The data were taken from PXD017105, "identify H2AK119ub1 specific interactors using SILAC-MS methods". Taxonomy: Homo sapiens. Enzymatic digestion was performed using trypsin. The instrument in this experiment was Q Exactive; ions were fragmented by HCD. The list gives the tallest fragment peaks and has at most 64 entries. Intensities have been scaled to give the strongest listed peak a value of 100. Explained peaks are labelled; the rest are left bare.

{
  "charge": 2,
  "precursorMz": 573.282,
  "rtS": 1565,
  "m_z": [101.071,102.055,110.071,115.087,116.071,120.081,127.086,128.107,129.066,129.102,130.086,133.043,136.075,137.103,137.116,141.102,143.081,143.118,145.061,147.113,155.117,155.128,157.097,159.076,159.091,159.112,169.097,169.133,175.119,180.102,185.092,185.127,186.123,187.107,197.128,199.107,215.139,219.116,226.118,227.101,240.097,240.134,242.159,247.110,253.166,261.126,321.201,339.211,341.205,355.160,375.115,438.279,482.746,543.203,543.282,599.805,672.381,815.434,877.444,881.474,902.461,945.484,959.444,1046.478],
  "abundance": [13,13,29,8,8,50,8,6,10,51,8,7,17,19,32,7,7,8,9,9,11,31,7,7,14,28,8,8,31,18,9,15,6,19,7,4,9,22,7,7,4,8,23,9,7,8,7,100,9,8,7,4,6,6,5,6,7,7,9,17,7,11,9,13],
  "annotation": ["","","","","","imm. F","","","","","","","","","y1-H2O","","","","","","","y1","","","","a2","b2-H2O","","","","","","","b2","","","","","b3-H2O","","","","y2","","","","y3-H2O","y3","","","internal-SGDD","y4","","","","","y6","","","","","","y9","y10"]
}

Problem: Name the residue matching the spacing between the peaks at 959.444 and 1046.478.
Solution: Gap 87.034: serine (S), residue mass 87.032.

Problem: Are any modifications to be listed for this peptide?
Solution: Yes, it has a heavy SILAC label on K11.

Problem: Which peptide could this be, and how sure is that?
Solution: VSGDDFSVPSK(+8) [very strong, 99%]

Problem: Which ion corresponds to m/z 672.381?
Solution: The m/z 672.381 peak is y6, meaning the last 6 residues (FSVPSK), charge 1+.

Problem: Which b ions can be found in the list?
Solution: b2.